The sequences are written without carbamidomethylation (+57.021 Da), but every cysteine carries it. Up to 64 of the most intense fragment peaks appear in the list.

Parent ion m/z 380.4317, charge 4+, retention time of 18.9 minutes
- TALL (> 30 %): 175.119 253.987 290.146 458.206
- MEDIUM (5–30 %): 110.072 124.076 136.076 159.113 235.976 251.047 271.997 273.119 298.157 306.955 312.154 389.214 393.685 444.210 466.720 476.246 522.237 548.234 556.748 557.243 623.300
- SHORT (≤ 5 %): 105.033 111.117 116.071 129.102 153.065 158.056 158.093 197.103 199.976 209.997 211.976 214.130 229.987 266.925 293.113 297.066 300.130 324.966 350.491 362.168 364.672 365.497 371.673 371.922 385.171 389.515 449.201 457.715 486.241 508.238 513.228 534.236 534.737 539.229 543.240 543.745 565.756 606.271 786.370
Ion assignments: y1 +R = 175.12 | y2 +D = 290.15 | y3 +V = 389.21 | y4 +S = 476.25 | b2 +GR = 214.13 | b5 +QGS = 486.24 | b6 +H = 623.30 | b6^2 = 312.15 | b7 +Y = 786.37 | b7^2 = 393.69 | b8^2 +E = 458.21 | b9^2 +Q = 522.24 | b10^2 +S = 565.76 | y1-17 = 158.09 | y2-17 = 273.12 | y8-18^2 = 508.24 | b2-17 = 197.10 | b6-17 = 606.27 | b7-17^2 = 385.17 | b8-18^2 = 449.20 | b9-18^2 = 513.23 | b10-18^2 = 556.75 | b10-17^2 = 557.24 | int. YE = 293.11 | int. EQSV = 444.21 | imm(H) = 110.07 | imm(Y) = 136.08
Sequence: GRQGSHYEQSVDR
Chance of being right: 99%
Mods: none | Mass error: +0.4 ppm | Share of listed intensity explained: 56% | Bonds covered: 9 of 12 | Species: Homo sapiens | Order taken from the database: G1-R2, Q3-S5

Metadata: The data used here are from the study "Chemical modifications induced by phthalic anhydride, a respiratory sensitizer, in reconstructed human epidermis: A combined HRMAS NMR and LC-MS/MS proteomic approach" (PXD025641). In terms of species, the sample is from Homo sapiens. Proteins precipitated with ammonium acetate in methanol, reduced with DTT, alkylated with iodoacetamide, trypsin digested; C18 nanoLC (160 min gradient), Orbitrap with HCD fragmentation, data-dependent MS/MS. The sample: material: reconstructed human epidermis. Digestion: trypsin. Spectra from Q Exactive HF.